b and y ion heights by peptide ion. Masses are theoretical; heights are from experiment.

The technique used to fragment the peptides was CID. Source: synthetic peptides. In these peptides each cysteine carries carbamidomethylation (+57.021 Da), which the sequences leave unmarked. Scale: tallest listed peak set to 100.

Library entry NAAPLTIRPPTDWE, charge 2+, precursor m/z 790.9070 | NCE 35
x=257.124 y=5 "b3"
x=334.140 y=3 "y2"
x=354.177 y=1 "b4"
x=419.251 y=1 "b8++"
x=449.167 y=1 "y3"
x=467.261 y=2 "b5"
x=507.256 y=1 "y8++"
x=516.303 y=1 "b10++"
x=550.214 y=2 "y4"
x=568.309 y=4 "b6"
x=614.322 y=1 "y10++"
x=624.341 y=2 "b12++"
x=647.267 y=1 "y5"
x=662.848 y=100 "y11++"
x=681.393 y=9 "b7"
x=698.367 y=33 "y12++"
x=717.380 y=16 "b13++"
x=733.886 y=3 "y13++"
x=744.320 y=80 "y6"
x=837.494 y=78 "b8"
x=900.421 y=31 "y7"
x=934.547 y=1 "b9"
x=1013.505 y=11 "y8"
x=1031.600 y=1 "b10"
x=1114.553 y=13 "y9"
x=1132.647 y=1 "b11"
x=1227.637 y=2 "y10"
x=1247.674 y=5 "b12"
x=1324.690 y=51 "y11"
x=1395.727 y=1 "y12"
x=1433.754 y=1 "b13"
x=1466.764 y=1 "y13"

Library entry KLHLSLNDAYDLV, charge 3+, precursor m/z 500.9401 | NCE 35
x=190.126 y=1 "b3++"
x=231.170 y=3 "y2"
x=242.186 y=1 "b2"
x=290.184 y=1 "b5++"
x=346.197 y=1 "y3"
x=461.261 y=1 "b8++"
x=492.329 y=5 "b4"
x=509.261 y=1 "y4"
x=578.311 y=4 "b10++"
x=579.361 y=6 "b5"
x=580.298 y=1 "y5"
x=630.317 y=1 "y11++"
x=635.825 y=54 "b11++"
x=686.859 y=1 "y12++"
x=692.367 y=100 "b12++"
x=692.445 y=100 "b6"
x=806.488 y=1 "b7"
x=809.368 y=1 "y7"
x=921.515 y=1 "b8"
x=922.452 y=1 "y8"
x=992.552 y=1 "b9"
x=1122.568 y=1 "y10"
x=1155.616 y=1 "b10"
x=1259.627 y=1 "y11"
x=1270.643 y=1 "b11"

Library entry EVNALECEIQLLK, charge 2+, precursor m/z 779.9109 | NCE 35
x=229.118 y=1 "b2"
x=260.197 y=14 "y2"
x=343.161 y=3 "b3"
x=372.237 y=1 "y6++"
x=373.281 y=26 "y3"
x=414.198 y=8 "b4"
x=452.252 y=1 "y7++"
x=501.340 y=31 "y4"
x=527.282 y=16 "b5"
x=573.315 y=3 "y9++"
x=608.834 y=2 "y10++"
x=614.424 y=15 "y5"
x=656.325 y=13 "b6"
x=665.855 y=26 "y11++"
x=715.390 y=4 "y12++"
x=743.466 y=16 "y6"
x=816.356 y=2 "b7"
x=903.497 y=62 "y7"
x=945.398 y=6 "b8"
x=1032.539 y=100 "y8"
x=1058.482 y=24 "b9"
x=1145.623 y=41 "y9"
x=1186.541 y=21 "b10"
x=1216.661 y=12 "y10"
x=1299.625 y=29 "b11"
x=1330.703 y=8 "y11"
x=1412.709 y=38 "b12"
x=1429.772 y=1 "y12"

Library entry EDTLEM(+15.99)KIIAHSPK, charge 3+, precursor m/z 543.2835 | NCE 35
x=166.102 y=1 "y3++"
x=234.632 y=4 "y4++"
x=244.166 y=14 "y2"
x=245.077 y=7 "b2"
x=270.150 y=11 "y5++"
x=326.692 y=28 "y6++"
x=331.198 y=24 "y3"
x=346.124 y=2 "b3"
x=383.235 y=7 "y7++"
x=432.194 y=2 "b7++"
x=447.282 y=13 "y8++"
x=459.209 y=5 "b4"
x=468.257 y=32 "y4"
x=488.736 y=13 "b8++"
x=520.800 y=25 "y9++"
x=539.294 y=29 "y5"
x=545.278 y=1 "b9++"
x=580.797 y=1 "b10++"
x=585.321 y=80 "y10++"
x=588.251 y=4 "b5"
x=641.863 y=40 "y11++"
x=649.326 y=9 "b11++"
x=652.378 y=100 "y6"
x=692.387 y=79 "y12++"
x=692.842 y=79 "b12++"
x=735.287 y=2 "b6"
x=741.369 y=19 "b13++"
x=749.900 y=5 "y13++"
x=765.462 y=10 "y7"
x=863.382 y=5 "b7"
x=893.557 y=2 "y8"
x=976.466 y=5 "b8"
x=1160.587 y=1 "b10"
x=1169.635 y=1 "y10"
x=1282.719 y=1 "y11"